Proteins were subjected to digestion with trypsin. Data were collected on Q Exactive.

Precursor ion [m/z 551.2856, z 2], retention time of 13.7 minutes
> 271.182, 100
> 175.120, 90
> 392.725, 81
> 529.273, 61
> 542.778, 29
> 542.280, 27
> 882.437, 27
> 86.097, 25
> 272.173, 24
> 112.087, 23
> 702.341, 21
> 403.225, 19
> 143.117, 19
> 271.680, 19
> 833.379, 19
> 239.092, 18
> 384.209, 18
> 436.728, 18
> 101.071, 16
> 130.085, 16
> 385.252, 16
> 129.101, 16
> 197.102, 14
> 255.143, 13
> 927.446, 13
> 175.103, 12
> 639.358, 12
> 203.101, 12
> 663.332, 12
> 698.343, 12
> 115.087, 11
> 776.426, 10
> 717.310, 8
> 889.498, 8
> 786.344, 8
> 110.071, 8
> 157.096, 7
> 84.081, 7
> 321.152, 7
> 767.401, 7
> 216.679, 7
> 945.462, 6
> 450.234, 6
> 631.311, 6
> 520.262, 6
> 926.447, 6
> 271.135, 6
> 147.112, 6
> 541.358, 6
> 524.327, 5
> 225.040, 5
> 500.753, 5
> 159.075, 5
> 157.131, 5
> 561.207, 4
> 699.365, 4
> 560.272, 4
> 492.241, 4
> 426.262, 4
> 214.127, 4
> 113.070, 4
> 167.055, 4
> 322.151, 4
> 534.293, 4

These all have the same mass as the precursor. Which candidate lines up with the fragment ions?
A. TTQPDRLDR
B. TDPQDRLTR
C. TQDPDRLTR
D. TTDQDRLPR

The peptide is TTDQDRLPR (D). Match counts for b and y ions: 6 for A, 3 for B, 4 for C and 12 for D.

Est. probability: 0.99
Peak assignments: y1 (175.120), y2 (272.173), y3 (385.252), y4 (541.358), y4++ (271.182), y6++ (392.725), y7++ (450.234), y8++ (500.753), b2 (203.101), b5 (561.207), b6 (717.310), b8 (927.446), y2-NH3 (255.143), y4-NH3 (524.327), y5-NH3 (639.358), y6-NH3 (767.401), y6-NH3++ (384.209), y7-NH3 (882.437), y8-NH3++ (492.241), p-H2O++ (542.280), p-NH3++ (542.778), Imm-L/I (86.097), Imm-Q (101.071), Imm-R-NH3 (112.087)